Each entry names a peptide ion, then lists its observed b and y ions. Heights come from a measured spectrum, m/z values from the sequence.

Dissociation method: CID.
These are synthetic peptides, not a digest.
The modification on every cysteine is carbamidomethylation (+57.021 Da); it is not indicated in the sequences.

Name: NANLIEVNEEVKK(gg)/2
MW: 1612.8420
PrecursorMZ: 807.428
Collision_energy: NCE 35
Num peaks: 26
261.1557 12 y1
300.1302 8 b3
389.2507 31 y2
413.2143 30 b4
488.3191 14 y3
526.2984 17 b5
601.3248 2 y9^2
617.3617 12 y4
655.3409 9 b6
657.8668 5 y10^2
677.3541 1 b12^2
714.8883 25 y11^2
746.4043 14 y5
750.4069 36 y12^2
754.4094 11 b7
860.4472 55 y6
868.4523 3 b8
959.5156 41 y7
997.4949 6 b9
1088.5582 100 y8
1126.5375 8 b10
1201.6423 51 y9
1225.6060 18 b11
1314.7263 12 y10
1353.7009 6 b12
1428.7693 3 y11

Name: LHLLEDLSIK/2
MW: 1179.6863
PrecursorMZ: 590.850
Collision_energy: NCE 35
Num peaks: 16
251.1503 48 b2
347.2289 3 y3
364.2343 33 b3
460.3130 17 y4
461.2556 4 b8^2
477.3184 7 b4
534.3084 46 y9^2
575.3399 7 y5
606.3610 3 b5
704.3825 15 y6
721.3879 14 b6
817.4666 46 y7
834.4720 3 b7
921.5040 3 b8
930.5506 100 y8
1034.5880 3 b9

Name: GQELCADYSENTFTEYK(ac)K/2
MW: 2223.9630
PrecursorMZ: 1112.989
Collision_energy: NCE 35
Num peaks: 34
315.1299 2 b3
428.2140 4 b4
480.2816 24 y3
588.2446 7 b5
609.3243 17 y4
659.2817 8 b6
710.3719 40 y5
774.3087 20 b7
783.8516 4 y12^2
819.3701 2 y13^2
857.4404 32 y6
899.3854 3 y14^2
937.3720 37 b8
955.9275 20 y15^2
958.4880 30 y7
1020.4488 18 y16^2
1024.4041 12 b9
1039.9360 4 b17^2
1072.5310 42 y8
1084.4780 7 y17^2
1153.4467 12 b10
1201.5735 33 y9
1267.4895 8 b11
1288.6056 100 y10
1368.5372 14 b12
1451.6689 64 y11
1515.6056 12 b13
1566.6958 56 y12
1616.6533 5 b14
1637.7329 43 y13
1745.6959 14 b15
1797.7635 38 y14
1908.7593 8 b16
1910.8477 5 y15

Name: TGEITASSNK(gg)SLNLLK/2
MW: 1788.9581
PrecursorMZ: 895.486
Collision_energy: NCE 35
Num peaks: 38
260.1969 3 y2
288.1190 10 b3
373.2809 12 y3
401.2031 9 b4
487.3239 19 y4
502.2508 10 b5
522.3140 1 y8^2
552.2700 2 b10^2
565.8300 1 y9^2
573.2878 10 b6
600.4079 19 y5
609.3461 5 y10^2
644.8646 5 y11^2
652.3281 1 b12^2
660.3199 5 b7
687.4399 43 y6
695.3884 27 y12^2
709.3495 1 b13^2
747.3519 4 b8
751.9305 31 y13^2
765.8915 13 b14^2
816.4518 10 y14^2
822.4336 9 b15^2
844.9625 5 y15^2
861.3948 4 b9
929.5778 18 y7
1043.6207 31 y8
1103.5327 18 b10
1130.6528 57 y9
1190.5648 6 b11
1217.6848 100 y10
1288.7219 52 y11
1303.6488 13 b12
1389.7697 48 y12
1417.6918 7 b13
1502.8536 2 y13
1530.7759 12 b14
1643.8599 9 b15

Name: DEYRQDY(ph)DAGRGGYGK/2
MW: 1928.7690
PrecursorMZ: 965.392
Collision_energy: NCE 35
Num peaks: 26
383.2037 2 y8^2
408.1401 2 b3
424.2191 1 y4
481.2405 3 y5
564.2413 5 b4
637.3416 15 y6
683.7748 1 y12^2
692.2998 4 b5
694.3631 4 y7
725.2751 2 b11^2
761.8254 2 y13^2
765.4002 60 y8
782.2966 4 b13^2
807.3268 41 b6
843.3571 44 y14^2
863.8283 15 b14^2
880.4272 6 y9
892.3391 22 b15^2
907.8783 100 y15^2
1050.3564 5 b7
1123.4568 26 y10
1165.3834 52 b8
1236.4205 3 b9
1238.4838 3 y11
1293.4419 1 b10
1449.5431 2 b11

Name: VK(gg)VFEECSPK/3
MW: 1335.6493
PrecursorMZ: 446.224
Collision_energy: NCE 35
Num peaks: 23
147.1128 2 y1
221.1446 1 b3^2
244.1656 15 y2
246.1178 11 y4^2
294.6788 22 b4^2
310.6391 19 y5^2
331.1976 35 y3
342.2136 28 b2
359.2001 57 b5^2
375.1603 14 y6^2
423.7214 48 b6^2
441.2820 4 b3
491.2282 100 y4
498.2288 35 y8^2
503.7368 16 b7^2
547.2527 5 b8^2
588.3504 38 b4
619.2977 9 y9^2
620.2708 100 y5
717.3930 27 b5
749.3134 24 y6
846.4356 5 b6
896.3818 2 y7

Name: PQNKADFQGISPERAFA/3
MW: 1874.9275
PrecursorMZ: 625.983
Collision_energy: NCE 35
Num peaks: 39
226.1186 2 b2
237.1234 3 y2
270.1505 2 b5^2
308.1605 1 y3
340.1616 4 b3
345.6821 16 y6^2
389.1981 22 y7^2
401.1981 3 b7^2
445.7402 6 y8^2
464.2616 4 y4
465.2274 16 b8^2
468.2565 8 b4
474.2509 8 y9^2
493.7382 22 b9^2
538.2802 9 y10^2
539.2936 4 b5
550.2802 74 b10^2
593.3042 58 y5
611.8144 27 y11^2
642.3226 4 b12^2
654.3206 7 b6
669.3279 3 y12^2
690.3569 87 y6
704.8464 7 y13^2
706.8439 6 b13^2
768.8939 6 y14^2
777.3890 100 y7
784.8944 6 b14^2
801.3890 8 b7
820.4130 64 b15^2
825.9153 5 y15^2
889.9446 3 y16^2
890.4730 8 y8
893.9472 24 b16^2
929.4476 8 b8
947.4945 18 y9
986.4690 10 b9
1099.5531 6 b10
1186.5851 4 b11